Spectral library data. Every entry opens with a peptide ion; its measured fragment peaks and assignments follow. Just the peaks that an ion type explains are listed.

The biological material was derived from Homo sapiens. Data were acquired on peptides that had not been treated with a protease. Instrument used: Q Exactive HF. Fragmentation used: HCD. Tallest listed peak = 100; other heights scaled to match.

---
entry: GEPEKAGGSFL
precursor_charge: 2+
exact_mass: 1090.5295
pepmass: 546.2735
moz: [84.045,84.082,86.097,102.056,120.081,132.102,159.077,187.072,199.108,202.083,227.103,279.171,355.198,426.235,444.235,453.241,540.279,551.283,679.378,790.408,808.420,813.377,887.464,905.474]
y: [4.9,12.4,41.1,8.6,36.3,34.6,45.0,32.2,7.8,2.2,11.1,14.0,9.2,5.4,5.1,100.0,2.4,3.3,14.4,2.2,11.9,3.1,3.5,34.4]
annotation: ["Imm-E-H2O","Imm-K-NH3","Imm-L/I","Imm-E","Imm-F","y1","a2","b2","EP-CO internal","GGS internal","EP internal","y2","PEK internal","PEKA internal","y9-H2O(2+)","y9(2+)","PEKAGG internal","y6","y7","y8-H2O","y8","b9","y9-H2O","y9"]
Confidence in the match: 99%

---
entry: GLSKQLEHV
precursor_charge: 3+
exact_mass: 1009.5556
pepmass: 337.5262
moz: [72.081,84.045,84.081,86.097,101.071,102.055,110.072,118.087,143.118,171.113,198.124,216.134,255.146,267.110,329.218,377.217,384.188,412.220,420.733,497.272,607.321,608.303,625.333]
y: [51.1,18.6,19.4,100.0,8.5,8.1,28.7,22.0,95.3,15.5,7.6,24.8,18.6,4.9,8.7,8.6,6.2,11.3,24.7,7.5,7.9,11.7,12.5]
annotation: ["Imm-V","Imm-E-H2O","Imm-K-NH3","Imm-L/I","Imm-Q","Imm-E","Imm-H","y1","a2","b2","SK-H2O internal","SK internal","y2","EH internal","LSK internal","y6(2+)","y3","y7-NH3(2+)","y7(2+)","y4","y5-H2O","y5-NH3","y5"]
Confidence in the match: 99%

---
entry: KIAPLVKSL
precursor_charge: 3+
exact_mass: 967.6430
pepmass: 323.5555
moz: [70.066,72.082,84.082,86.097,101.108,132.102,169.098,183.150,211.145,216.135,219.135,223.652,224.176,228.171,282.181,285.229,295.214,296.198,313.224,315.203,329.219,347.230,382.283,392.268,393.249,410.277,428.288,446.298,523.362,559.383]
y: [94.9,24.3,45.0,100.0,8.7,3.7,9.9,9.1,4.7,3.9,6.2,5.1,6.8,38.6,4.1,10.4,7.6,13.4,80.7,8.4,3.8,34.4,7.1,6.9,5.9,37.2,8.5,34.6,6.4,4.1]
annotation: ["Imm-P","Imm-V","Imm-K-NH3","Imm-L/I","a1","y1","AP internal","PL-CO internal","PL internal","KS internal","y2","y4(2+)","b2-H2O","VK internal","IAP internal","a3","b3-H2O","b3-NH3","b3","VKS internal","y3-H2O","y3","a4","b4-H2O","b4-NH3","b4","y4-H2O","y4","b5","y5"]
Confidence in the match: 99%

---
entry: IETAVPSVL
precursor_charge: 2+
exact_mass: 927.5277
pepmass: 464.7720
moz: [70.066,72.081,74.061,84.045,86.097,132.102,167.082,173.092,185.092,187.108,197.129,215.139,231.170,243.134,266.150,272.161,284.161,302.136,326.171,344.182,355.200,397.210,401.204,415.218,415.250,486.293,496.276,514.287]
y: [34.1,100.0,12.1,5.5,95.1,59.6,11.9,7.6,5.0,8.1,4.2,18.8,14.0,13.7,14.5,13.9,14.2,6.6,7.4,8.2,4.7,16.6,14.7,17.1,18.8,10.1,12.0,23.1]
annotation: ["Imm-P","Imm-V","Imm-T","Imm-E-H2O","Imm-L/I","y1","PS-H2O internal","TA internal","PS internal","SV internal","VP internal","a2","y2","b2","VPS-H2O internal","TAV internal","VPS internal","ETA internal","b3-H2O","b3","AVPS internal","b4-H2O","ETAV internal","b4","y4","a5","b5-H2O","b5"]
Confidence in the match: 99%